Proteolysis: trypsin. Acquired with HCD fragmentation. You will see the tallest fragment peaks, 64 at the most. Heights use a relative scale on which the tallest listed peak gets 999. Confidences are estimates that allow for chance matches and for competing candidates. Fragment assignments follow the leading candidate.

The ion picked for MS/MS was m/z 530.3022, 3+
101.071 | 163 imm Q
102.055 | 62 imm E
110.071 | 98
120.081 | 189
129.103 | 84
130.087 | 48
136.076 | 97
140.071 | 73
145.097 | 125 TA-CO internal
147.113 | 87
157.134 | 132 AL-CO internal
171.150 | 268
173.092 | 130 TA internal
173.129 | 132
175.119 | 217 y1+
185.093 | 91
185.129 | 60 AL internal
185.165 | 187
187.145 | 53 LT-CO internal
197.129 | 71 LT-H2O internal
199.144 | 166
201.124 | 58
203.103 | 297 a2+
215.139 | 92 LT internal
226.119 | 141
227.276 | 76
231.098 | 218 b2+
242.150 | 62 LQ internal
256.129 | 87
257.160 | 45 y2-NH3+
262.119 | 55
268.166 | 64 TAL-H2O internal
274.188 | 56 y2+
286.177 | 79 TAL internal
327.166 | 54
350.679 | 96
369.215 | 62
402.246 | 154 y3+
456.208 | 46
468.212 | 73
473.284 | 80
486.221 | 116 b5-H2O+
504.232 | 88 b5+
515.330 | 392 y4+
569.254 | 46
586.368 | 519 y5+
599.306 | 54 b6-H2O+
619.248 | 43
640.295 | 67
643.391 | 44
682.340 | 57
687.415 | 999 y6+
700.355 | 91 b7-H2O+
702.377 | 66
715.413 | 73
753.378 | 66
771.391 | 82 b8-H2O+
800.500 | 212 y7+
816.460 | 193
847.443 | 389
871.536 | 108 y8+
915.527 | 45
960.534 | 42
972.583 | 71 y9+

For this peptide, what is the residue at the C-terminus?
Arginine, symbol R.

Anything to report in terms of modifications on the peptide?
None.

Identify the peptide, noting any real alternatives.
TETTALTAITALQVR
P(correct): 99%
Could also be: none found

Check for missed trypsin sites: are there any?
Count: 0.

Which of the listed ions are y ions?
y1, y2, y3, y4, y5, y6, y7, y8 and y9.